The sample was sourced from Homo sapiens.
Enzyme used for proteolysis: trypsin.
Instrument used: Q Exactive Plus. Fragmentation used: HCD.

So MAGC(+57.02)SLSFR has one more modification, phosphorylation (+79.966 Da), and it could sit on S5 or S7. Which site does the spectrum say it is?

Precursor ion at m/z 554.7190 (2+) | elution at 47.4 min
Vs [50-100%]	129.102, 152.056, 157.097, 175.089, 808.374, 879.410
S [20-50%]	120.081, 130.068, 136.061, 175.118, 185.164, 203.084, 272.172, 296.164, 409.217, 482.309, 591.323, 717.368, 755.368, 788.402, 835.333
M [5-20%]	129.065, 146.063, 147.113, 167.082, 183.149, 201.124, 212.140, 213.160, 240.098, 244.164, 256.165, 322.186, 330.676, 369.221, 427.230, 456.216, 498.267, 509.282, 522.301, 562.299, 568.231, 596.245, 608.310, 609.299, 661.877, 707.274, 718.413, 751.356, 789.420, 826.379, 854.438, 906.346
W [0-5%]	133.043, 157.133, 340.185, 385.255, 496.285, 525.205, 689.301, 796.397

S5 fits y3 at 409.217 and y4 at 522.301; the alternative, S7, fails to. The modification resides on S5; written in full, MAGC(+57.02)S(+79.97)LSFR.

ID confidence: very high
Labelled peaks:
120.081	imm F
129.065	int. AG
133.043	imm C(cam)
175.089	a2
175.118	y1
201.124	int. LS
203.084	b2
296.164	y5-98^2
322.186	y2
409.217	y3
522.301	y4
591.323	y5-98
689.301	y5
751.356	y6-98
808.374	y7-98
879.410	y8-98
906.346	y7